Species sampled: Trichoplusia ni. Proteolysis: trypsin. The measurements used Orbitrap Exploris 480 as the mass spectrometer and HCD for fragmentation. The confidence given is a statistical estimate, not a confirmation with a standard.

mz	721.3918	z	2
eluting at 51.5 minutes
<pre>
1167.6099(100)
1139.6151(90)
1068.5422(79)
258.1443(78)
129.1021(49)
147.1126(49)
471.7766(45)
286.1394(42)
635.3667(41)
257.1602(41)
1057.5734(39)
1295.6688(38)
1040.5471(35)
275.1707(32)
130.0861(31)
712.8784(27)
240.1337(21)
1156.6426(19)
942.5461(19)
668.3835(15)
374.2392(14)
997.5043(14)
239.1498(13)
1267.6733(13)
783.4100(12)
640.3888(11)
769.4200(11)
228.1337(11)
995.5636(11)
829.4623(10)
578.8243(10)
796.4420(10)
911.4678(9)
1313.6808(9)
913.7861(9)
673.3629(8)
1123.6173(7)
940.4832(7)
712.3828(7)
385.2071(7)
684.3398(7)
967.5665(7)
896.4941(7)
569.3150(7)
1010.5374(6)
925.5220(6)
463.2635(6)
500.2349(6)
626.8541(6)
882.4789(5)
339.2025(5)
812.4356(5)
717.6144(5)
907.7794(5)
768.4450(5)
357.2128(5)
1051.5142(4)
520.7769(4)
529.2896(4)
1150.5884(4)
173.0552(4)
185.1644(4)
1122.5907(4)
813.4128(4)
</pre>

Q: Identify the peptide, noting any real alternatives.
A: GDIVDIRGNGAVQK (prob. 99%)

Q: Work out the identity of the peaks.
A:
m/z 129.1021: y1-H2O
m/z 130.0861: y1-NH3
m/z 147.1126: y1
m/z 173.0552: b2
m/z 228.1337: VQ internal
m/z 257.1602: y2-H2O
m/z 258.1443: a3
m/z 275.1707: y2
m/z 286.1394: b3
m/z 357.2128: y3-NH3
m/z 374.2392: y3
m/z 385.2071: b4
m/z 463.2635: y9-NH3²⁺
m/z 471.7766: y9²⁺
m/z 500.2349: b5
m/z 520.7769: y10-NH3²⁺
m/z 529.2896: y10²⁺
m/z 578.8243: y11²⁺
m/z 626.8541: y12-NH3²⁺
m/z 635.3667: y12²⁺
m/z 673.3629: y7
m/z 712.3828: precursor-H2O²⁺
m/z 712.8784: precursor-NH3²⁺
m/z 769.4200: b7
m/z 812.4356: y8-NH3
m/z 829.4623: y8
m/z 925.5220: y9-NH3
m/z 940.4832: b9
m/z 942.5461: y9
m/z 997.5043: b10
m/z 1040.5471: y10-NH3
m/z 1051.5142: b11-NH3
m/z 1057.5734: y10
m/z 1068.5422: b11
m/z 1139.6151: y11-NH3
m/z 1150.5884: b12-NH3
m/z 1156.6426: y11
m/z 1167.6099: b12
m/z 1267.6733: a13
m/z 1295.6688: b13

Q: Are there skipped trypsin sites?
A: 1 found, after R7.

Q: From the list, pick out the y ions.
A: y1, y2, y3, y7, y8, y9, y10, y11 and y12.

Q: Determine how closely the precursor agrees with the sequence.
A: The error is +0.4 ppm, given a calculated m/z of 721.3915.

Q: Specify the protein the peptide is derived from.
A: Large ribosomal subunit protein eL21 (LOC113508567, A0A7E5X4C0), residues 37 to 50.